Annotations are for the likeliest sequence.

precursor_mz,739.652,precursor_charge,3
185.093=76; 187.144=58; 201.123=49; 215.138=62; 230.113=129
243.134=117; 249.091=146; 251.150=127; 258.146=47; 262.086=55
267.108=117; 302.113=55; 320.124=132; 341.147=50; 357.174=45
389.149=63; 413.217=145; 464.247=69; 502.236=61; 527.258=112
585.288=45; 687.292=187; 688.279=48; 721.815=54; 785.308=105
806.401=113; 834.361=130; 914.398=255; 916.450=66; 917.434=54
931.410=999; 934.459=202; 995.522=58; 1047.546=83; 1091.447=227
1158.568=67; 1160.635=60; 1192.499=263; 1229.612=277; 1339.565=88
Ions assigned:
413.217: y3 +HEK
527.258: y4 +N
687.292: y5 +C[Carbamidomethyl]
834.361: y6 +F
931.410: y7 +P
1091.447: y8 +C[Carbamidomethyl]
1192.499: y9 +T
1339.565: y10 +F
249.091: b2 +M[Oxidation]T
258.146: y2-H2O
185.093: b2-CH4SO
389.149: b4-H2O
502.236: b5-H2O
585.288: b6-CH4SO
187.144: int(TL-CO)
215.138: int(TL)
230.113: int(TQ)
243.134: int(LE)
262.086: int(TC[Carbamidomethyl])
785.308: int(PFC[Carbamidomethyl]NHE)
Candidate: M[Oxidation]TGTLETQFTC[Carbamidomethyl]PFC[Carbamidomethyl]NHEK
ID confidence: very high
Formula: C93H141N25O32S3 | Monoisotopic mass: 2215.9337 Da | Order taken from the database: M1-T2, G3-Q8, H16-K18

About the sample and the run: Species: Homo sapiens. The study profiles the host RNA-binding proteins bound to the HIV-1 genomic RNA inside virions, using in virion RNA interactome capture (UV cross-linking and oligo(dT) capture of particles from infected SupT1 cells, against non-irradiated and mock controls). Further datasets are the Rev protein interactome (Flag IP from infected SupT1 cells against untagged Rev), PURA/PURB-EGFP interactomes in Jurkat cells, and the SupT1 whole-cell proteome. Conditions of this sample: strain: SupT1; material: Flag immunoprecipitate from cell lysate. Protease for the digest: trypsin. Mass spectrometer: Q Exactive. Note that fragments of known charge are reported as if singly charged.